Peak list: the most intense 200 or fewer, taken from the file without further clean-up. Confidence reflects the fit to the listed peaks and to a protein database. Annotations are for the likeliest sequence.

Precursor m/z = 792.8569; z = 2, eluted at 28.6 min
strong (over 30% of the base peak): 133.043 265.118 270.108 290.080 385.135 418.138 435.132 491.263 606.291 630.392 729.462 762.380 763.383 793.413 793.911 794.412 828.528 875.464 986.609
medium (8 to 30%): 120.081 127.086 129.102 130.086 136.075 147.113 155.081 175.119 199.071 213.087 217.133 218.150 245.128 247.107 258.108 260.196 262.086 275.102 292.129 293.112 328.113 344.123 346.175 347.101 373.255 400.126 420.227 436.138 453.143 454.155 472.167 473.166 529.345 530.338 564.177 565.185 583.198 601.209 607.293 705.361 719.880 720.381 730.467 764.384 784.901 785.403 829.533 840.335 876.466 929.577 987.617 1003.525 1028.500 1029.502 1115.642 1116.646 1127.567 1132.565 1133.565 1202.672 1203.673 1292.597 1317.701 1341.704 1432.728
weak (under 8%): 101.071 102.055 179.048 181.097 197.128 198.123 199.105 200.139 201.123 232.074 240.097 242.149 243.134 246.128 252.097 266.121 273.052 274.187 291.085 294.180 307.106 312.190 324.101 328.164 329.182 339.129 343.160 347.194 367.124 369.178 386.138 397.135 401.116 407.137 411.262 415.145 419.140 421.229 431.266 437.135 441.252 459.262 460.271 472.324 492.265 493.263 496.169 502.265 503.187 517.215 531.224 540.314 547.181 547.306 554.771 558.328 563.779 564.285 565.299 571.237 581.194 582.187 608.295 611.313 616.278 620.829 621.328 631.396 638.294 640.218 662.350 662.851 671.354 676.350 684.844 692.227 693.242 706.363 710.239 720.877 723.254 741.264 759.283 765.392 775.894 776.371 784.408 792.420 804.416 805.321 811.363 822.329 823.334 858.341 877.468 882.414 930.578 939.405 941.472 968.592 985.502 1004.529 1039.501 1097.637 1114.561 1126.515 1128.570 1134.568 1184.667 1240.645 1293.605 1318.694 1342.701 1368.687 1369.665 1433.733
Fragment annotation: 101.071 [imm Q], 102.055 [a1+], 129.102 [y1-H2O+], 130.086 [y1-NH3+], 133.043 [imm C(cam)], 136.075 [imm Y], 147.113 [y1+], 260.196 [y2+], 265.118 [a2+], 266.121 [a2+ M+1], 275.102 [b2-H2O+], 293.112 [b2+], 343.160 [int GVDA], 347.101 [int DAC(cam)], 400.126 [int C(cam)EQ-H2O], 418.138 [int C(cam)EQ], 419.140 [int C(cam)EQ M+1], 420.227 [y3+], 421.229 [y3+ M+1], 435.132 [b3-H2O+], 436.138 [b3-H2O+ M+1], 453.143 [b3+], 491.263 [y4+], 492.265 [y4+ M+1], 502.265 [y9++], 531.224 [int C(cam)EQL], 564.177 [b4-H2O+], 565.185 [b4-H2O+ M+1], 582.187 [b4+], 606.291 [y5+], 607.293 [y5+ M+1], 608.295 [y5+ M+2], 638.294 [y11-NH3++], 692.227 [b5-H2O+], 705.361 [y6+], 706.363 [y6+ M+1], 710.239 [b5+], 762.380 [y7+], 763.383 [y7+ M+1], 764.384 [y7+ M+2], 765.392 [y7+ M+3], 805.321 [b6-H2O+], 875.464 [y8+], 876.466 [y8+ M+1], 877.468 [y8+ M+2], 1003.525 [y9+], 1004.529 [y9+ M+1], 1114.561 [y10-H2O+], 1132.565 [y10+], 1133.565 [y10+ M+1], 1134.568 [y10+ M+2], 1292.597 [y11+], 1293.605 [y11+ M+1]
Proposed peptides:
1. EYC(cam)EQLGVDAC(cam)IK (confidence 99%)
Modifications: carbamidomethylation on C3 and carbamidomethylation on C11
Molecular formula: C66H105N17O24S2
Intensity explained: 36%
Cleavages seen: 11 of 12
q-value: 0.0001
Residues the ladder does not order: E1-Y2
Apparently also in the isolation window: FPTLVSHQESLEAK, 2+, precursor 793.41. Ions: 218.150 [y2+], 245.128 [b2+], 346.175 [b3+], 347.194 [y3+], 459.262 [b4+], 547.306 [y5+], 558.328 [b5+], 676.350 [y6+], 941.472 [y8+], 1028.500 [y9+], 1127.567 [y10+], 1240.645 [y11+], 1341.704 [y12+]

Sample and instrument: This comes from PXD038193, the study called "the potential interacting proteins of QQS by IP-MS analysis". Organism: Arabidopsis thaliana. Sample conditions: material: anthers; time: flower stage 12-15; genotype: wild type; extract: anti-FLAG immunoprecipitation. enzyme=trypsin. Fragmentation was carried out by HCD, with LTQ as the instrument.